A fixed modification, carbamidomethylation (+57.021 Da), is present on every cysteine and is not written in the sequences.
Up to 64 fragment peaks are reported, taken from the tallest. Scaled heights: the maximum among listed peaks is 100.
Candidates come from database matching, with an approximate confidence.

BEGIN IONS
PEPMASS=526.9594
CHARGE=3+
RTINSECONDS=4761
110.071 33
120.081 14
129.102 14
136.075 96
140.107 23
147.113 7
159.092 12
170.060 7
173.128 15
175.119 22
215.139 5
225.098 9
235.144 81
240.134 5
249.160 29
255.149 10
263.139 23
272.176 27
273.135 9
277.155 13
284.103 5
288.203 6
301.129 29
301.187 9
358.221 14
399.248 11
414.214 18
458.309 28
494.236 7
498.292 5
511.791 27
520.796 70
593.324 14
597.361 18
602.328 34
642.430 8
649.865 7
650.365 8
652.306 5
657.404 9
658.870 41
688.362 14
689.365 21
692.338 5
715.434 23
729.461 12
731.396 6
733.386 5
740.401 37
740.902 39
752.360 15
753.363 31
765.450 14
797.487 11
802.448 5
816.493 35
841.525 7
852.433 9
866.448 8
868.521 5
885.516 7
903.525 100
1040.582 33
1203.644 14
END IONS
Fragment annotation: y1 +R (175.119) | y2 +L (288.203) | y4 +GL (458.309) | y5 +K(+56.03) (642.430) | y6 +S (729.461) | y7 +S (816.493) | y8 +S (903.525) | y9 +H (1040.582) | y9 2+ (520.796) | y10 +Y (1203.644) | y10 2+ (602.328) | y11 2+ +I (658.870) | y12 2+ +Y (740.401) | b2 +VY (263.139) | y8-H2O (885.516) | y9-H2O 2+ (511.791) | y10-H2O 2+ (593.324) | y11-H2O 2+ (649.865) | y12-H2O 2+ (731.396) | a2 (235.144) | int. HS (225.098) | int. YI-CO (249.160) | int. YH-CO (273.135) | int. YI (277.155) | int. YH (301.129) | int. IYH (414.214) | imm. H (110.071) | imm. Y (136.075) | y11-H2O 2+ iso1 (650.365) | y12 2+ iso1 (740.902)
Leading candidate: VYIYHSSSK(+56.03)GLLR
Conf.: strong, 90%
Formula: C73H115N19O20
Calculated mass: 1577.8566 Da
Explained intensity: 69%
Cleavages seen: 11 of 12
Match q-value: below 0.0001
Species: Homo sapiens
Order taken from the database: G10-L11

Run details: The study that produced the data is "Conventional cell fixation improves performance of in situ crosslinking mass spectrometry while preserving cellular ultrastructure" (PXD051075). Species in the dataset: Escherichia coli and Homo sapiens. Sample details: strain: A549; material: cells; treatment: no fixation; dose: 1 mM labeling reagent; time: 30 min labeling; medium: Ham's F-12K with 10% FBS. Proteolysis: trypsin. How were the spectra acquired? On Orbitrap Eclipse, using HCD.